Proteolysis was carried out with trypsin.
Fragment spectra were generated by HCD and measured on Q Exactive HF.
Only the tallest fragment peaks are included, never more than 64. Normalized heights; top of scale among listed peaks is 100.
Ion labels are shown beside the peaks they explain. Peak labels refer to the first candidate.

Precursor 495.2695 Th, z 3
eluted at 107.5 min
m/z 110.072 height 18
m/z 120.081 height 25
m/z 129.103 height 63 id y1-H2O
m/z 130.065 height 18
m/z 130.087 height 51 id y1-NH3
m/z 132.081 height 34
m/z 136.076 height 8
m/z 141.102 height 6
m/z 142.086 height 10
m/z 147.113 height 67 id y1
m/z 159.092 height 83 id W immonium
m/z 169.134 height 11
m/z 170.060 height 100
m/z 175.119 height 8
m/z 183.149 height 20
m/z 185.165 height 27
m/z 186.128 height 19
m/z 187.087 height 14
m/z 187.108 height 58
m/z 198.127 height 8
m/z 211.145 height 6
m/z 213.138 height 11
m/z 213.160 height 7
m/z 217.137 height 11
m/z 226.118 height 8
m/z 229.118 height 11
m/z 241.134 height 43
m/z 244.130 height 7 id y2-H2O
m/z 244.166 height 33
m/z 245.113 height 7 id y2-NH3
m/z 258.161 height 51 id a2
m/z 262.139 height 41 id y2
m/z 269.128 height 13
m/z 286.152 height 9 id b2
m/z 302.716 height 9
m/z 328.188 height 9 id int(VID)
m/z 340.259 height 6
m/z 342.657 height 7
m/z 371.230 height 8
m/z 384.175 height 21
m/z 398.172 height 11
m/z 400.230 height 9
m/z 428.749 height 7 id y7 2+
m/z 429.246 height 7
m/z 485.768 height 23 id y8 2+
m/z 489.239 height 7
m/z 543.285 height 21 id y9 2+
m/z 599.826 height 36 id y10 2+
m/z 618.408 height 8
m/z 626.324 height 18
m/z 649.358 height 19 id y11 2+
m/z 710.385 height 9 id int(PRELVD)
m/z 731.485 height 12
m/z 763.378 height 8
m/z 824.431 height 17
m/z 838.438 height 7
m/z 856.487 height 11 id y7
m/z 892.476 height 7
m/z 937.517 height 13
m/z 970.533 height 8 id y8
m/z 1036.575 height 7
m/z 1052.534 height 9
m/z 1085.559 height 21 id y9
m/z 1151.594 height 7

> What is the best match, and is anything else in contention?
WVIDNPRELVDK
How sure: 99%

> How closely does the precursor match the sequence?
The expected m/z is 495.2683, making the error +2.4 ppm.